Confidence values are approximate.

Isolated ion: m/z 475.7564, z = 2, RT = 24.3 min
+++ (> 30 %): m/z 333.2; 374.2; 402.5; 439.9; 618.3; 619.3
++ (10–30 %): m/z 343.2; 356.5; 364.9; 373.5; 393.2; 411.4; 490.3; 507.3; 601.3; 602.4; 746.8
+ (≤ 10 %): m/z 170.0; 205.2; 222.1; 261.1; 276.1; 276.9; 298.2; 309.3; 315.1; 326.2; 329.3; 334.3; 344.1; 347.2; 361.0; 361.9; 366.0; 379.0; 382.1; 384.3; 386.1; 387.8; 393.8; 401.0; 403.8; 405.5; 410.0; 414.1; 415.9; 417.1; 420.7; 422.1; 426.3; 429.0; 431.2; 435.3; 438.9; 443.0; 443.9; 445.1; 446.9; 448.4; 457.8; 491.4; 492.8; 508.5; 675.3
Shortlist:
* RGEFKKGE (99%)
Chemical formula: C41H67N13O13
Calculated mass: 949.4981 Da
Precursor error: +0.1 ppm
Matched intensity: 42%
Organism: Schizosaccharomyces pombe
Measured neutral mass: 949.498 Da
Order not shown by the fragments: R1-E3
Marked peaks: y2 (205.2); a3 or y3-H2O (315.1); b3-NH3 (326.2); y3 (333.2); b3 (343.2); b7^2 (402.5); b4 (490.3); b4 M+1 (491.4); b5-NH3 (601.3); b5 (618.3); b5 M+1 (619.3)

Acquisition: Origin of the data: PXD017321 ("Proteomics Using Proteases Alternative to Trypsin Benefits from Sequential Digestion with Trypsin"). The sample derives from Schizosaccharomyces pombe OY26. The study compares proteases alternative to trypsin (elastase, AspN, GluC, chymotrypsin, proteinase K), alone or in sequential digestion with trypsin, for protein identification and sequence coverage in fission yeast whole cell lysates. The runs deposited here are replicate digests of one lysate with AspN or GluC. Sample details: strain: oy26; material: whole cell lysate; extract: in-gel digest with GluC. The peptides result from digestion with Glu-C. The instrument was LTQ Orbitrap Elite, and the fragmentation method was CID. MS2 resolution: low (0.5 m/z tolerance).